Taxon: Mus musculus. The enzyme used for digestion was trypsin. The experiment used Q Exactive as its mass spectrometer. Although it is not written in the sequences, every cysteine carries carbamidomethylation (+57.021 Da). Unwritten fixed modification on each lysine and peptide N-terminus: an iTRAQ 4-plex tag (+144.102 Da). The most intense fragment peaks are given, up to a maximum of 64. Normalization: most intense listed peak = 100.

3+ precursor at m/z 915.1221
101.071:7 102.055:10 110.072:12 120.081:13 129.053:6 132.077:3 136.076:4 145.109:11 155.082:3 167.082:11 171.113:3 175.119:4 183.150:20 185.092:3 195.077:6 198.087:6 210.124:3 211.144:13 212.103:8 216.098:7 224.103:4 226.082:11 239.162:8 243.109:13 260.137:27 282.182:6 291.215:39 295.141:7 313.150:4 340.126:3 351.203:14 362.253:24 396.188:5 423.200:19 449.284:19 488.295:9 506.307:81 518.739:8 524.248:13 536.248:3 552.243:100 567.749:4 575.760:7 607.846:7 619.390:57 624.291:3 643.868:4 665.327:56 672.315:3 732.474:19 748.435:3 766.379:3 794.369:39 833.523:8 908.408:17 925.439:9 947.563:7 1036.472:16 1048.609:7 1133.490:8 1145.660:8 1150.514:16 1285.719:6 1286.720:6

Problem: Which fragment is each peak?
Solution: 552.243 -> b3; 506.307 -> y4; 619.390 -> y5; 665.327 -> b4; 794.369 -> b5; 291.215 -> y1; 260.137 -> b1; 362.253 -> y2; 183.150 -> int PL-CO; 449.284 -> y3; 423.200 -> b2; 732.474 -> y6; 908.408 -> b6; 1036.472 -> b7; 1150.514 -> b8; 211.144 -> int PL; 243.109 -> int NQ; 524.248 -> a3; 145.109 -> whole tag; 102.055 -> immonium E; 488.295 -> y4-H2O; 212.103 -> int NP; 833.523 -> y7; 1145.660 -> y10; 1133.490 -> b8-NH3; 947.563 -> y8; 607.846 -> y11-H3PO4(2+); 101.071 -> immonium Q; 216.098 -> int TN; 295.141 -> int PTN-H2O; 1048.609 -> y9; 282.182 -> int PLA; 1286.720 -> y12-H3PO4 isotope; 1285.719 -> y12-H3PO4; 198.087 -> int TN-H2O; 313.150 -> int PTN; 136.076 -> immonium Y; 748.435 -> y14-H3PO4(2+); 171.113 -> int LG; 766.379 -> a5

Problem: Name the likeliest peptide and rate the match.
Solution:
#1 DYEIENQNPLAS[+79.9663]PTNTLLGSAK [0.99]

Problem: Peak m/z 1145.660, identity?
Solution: The peak at m/z 1145.660 is assigned to y10, which represents the last 10 residues (PTNTLLGSAK), charge 1+.

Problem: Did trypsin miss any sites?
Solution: None present.